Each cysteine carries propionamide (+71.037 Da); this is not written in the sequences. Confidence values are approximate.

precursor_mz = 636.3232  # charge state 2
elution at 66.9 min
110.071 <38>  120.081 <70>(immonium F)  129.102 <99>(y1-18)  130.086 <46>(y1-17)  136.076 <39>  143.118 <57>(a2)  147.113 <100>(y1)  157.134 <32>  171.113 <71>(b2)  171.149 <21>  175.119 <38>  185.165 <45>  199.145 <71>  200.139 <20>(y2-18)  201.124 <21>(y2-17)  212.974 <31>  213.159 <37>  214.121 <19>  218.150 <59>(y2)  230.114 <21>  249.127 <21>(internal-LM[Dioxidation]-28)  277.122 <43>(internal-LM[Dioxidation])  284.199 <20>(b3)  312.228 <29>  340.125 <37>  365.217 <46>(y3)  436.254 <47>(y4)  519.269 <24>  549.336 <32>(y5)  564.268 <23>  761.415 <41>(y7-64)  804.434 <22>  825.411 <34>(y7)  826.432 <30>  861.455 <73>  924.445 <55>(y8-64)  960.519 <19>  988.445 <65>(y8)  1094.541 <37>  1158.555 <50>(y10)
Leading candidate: LGLM[Dioxidation]EM[Oxidation]IAFAK - 90%
Modified residues: dioxidation on M4 and oxidation on M6; Calculated monoisotopic mass: 1270.6301 Da; Precursor mass error: +1.3 ppm; Matched intensity: 59%; Backbone bonds with an ion: 9 of 10; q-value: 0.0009; From protein: Glycerol-3-phosphate dehydrogenase [NAD(+)], cytoplasmic (GPD1, Q5EA88); Protein positions: 230-240; Organism: Bos taurus; Precursor neutral mass: 1270.632 Da; Stretches of unproven order: E5-M6

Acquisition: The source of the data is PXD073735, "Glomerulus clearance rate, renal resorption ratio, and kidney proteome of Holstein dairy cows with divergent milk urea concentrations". The biological source of the sample is Bos taurus. Proteolysis was carried out with trypsin. Spectra were acquired on Q Exactive HF.